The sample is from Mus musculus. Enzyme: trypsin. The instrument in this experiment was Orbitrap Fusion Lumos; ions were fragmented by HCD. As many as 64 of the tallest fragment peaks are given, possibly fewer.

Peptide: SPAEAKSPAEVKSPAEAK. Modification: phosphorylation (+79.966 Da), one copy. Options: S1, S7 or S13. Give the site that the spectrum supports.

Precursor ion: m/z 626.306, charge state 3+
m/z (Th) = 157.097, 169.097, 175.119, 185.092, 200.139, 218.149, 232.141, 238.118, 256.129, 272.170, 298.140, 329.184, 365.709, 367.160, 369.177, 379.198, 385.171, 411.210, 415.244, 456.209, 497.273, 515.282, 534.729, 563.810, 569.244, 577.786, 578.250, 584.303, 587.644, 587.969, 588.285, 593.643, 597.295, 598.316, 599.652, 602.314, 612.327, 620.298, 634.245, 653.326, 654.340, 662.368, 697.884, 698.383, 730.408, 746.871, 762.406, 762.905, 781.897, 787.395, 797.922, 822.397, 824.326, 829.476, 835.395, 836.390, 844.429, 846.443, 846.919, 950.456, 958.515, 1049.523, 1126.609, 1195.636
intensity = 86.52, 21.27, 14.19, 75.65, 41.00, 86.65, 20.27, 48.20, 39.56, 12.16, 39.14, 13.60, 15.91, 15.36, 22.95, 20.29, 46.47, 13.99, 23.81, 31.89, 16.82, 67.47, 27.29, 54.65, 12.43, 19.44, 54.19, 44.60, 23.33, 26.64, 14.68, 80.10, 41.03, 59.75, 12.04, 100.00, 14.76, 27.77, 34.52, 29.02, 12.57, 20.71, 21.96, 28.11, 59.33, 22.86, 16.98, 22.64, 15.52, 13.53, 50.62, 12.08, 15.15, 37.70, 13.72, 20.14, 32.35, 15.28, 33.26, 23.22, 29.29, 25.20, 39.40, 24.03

The site of modification is S7; the peptide is SPAEAKS[Phospho]PAEVKSPAEAK. The fragment evidence, b2 at 185.092, b3 at 256.129 and b4 at 385.171, agrees with S7 but not with S1. Supporting ion data: y11++ at 563.810, y6 at 602.314 and y7 at 730.408. Fit: S7, not S13.

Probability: 0.99
Peak identities: 157.097 [a2], 169.097 [PA internal], 185.092 [b2], 200.139 [y2-H2O], 218.149 [y2], 238.118 [b3-H2O], 256.129 [b3], 298.140 [PAE internal], 329.184 [y3-H2O], 365.709 [y7++], 367.160 [b4-H2O], 369.177 [PAEA internal], 385.171 [b4], 411.210 [b9-H3PO4++], 415.244 [y8++], 456.209 [b5], 497.273 [y5-H2O], 515.282 [y5], 563.810 [y11++], 584.303 [b6], 593.643 [p-H3PO4+++], 597.295 [y17+++], 598.316 [y12-H3PO4++], 602.314 [y6], 620.298 [p-H2O+++], 653.326 [b7-H3PO4], 662.368 [y13-H3PO4++], 697.884 [y14-H3PO4++], 698.383 [y14-H3PO4++ M+1], 730.408 [y7], 746.871 [y14++], 762.406 [y15-H3PO4++], 762.905 [y15-H3PO4++ M+1], 797.922 [y16-H3PO4++], 829.476 [y8], 846.443 [y17-H3PO4++], 846.919 [y16++], 950.456 [b10-H3PO4], 958.515 [y9], 1049.523 [b11-H3PO4], 1126.609 [y11], 1195.636 [y12-H3PO4]